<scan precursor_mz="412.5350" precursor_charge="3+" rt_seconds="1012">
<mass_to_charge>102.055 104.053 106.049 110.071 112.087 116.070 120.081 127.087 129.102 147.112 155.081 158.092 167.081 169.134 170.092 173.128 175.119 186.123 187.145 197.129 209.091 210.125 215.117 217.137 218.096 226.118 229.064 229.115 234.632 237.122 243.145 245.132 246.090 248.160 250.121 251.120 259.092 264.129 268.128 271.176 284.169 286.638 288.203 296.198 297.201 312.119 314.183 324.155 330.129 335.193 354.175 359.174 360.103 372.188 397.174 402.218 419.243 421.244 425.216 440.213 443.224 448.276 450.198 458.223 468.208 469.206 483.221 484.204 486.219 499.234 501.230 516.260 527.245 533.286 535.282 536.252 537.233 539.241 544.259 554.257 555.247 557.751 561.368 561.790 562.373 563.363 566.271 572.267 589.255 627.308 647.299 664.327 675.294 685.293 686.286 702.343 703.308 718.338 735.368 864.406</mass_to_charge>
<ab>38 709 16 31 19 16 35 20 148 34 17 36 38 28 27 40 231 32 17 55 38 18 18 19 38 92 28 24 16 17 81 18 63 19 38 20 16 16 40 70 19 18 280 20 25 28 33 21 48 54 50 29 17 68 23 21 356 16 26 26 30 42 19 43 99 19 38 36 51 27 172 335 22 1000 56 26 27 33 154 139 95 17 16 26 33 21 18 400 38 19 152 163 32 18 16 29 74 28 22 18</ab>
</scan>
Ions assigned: y1 (175.119) | y2 (288.203) | y3 (419.243) | y3++ (210.125) | y4 (533.286) | y5 (664.327) | y6 (735.368) | y7 (864.406) | b2 (243.145) | b3 (372.188) | b4 (501.230) | b4++ (251.120) | b5 (572.267) | b5++ (286.638) | b6 (703.308) | y1-NH3 (158.092) | y2-NH3 (271.176) | y3-NH3 (402.218) | y4-NH3 (516.260) | y5-NH3 (647.299) | y5-NH3++ (324.155) | y6-NH3 (718.338) | b2-NH3 (226.118) | b3-H2O (354.175) | b4-H2O (483.221) | b4-NH3 (484.204) | b5-H2O (554.257) | b6-H2O (685.293) | b6-NH3 (686.286) | ML-CO internal (217.137) | MN-CO internal (218.096) | ML internal (245.132) | MN internal (246.090) | EE internal (259.092) | EEA-H2O internal (312.119) | EEA internal (330.129) | NML internal (359.174) | KEEA internal (458.223) | imm E (102.055) | imm M (104.053) | imm R-NH3 (112.087)
Matches:
* NKEEAMNMLR [0.99]
PTMs: none | Molecular formula: C49H86N16O17S2 | Mass error: +2.7 ppm | Taxon: Akkermansia muciniphila | Measured neutral mass: 1234.583 Da | Order not fixed by the main ion series: N1-K2

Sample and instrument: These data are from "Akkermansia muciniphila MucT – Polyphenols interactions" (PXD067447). The sample material stems from Akkermansia muciniphila ATCC BAA-835. Experimental condition: strain: MucT (ATCC BAA-835); material: cells; medium: basal medium; treatment: vehicle control; time: 12 h. Digestion: trypsin. Peptides were fragmented with HCD and the spectra were recorded on Orbitrap Exploris 480.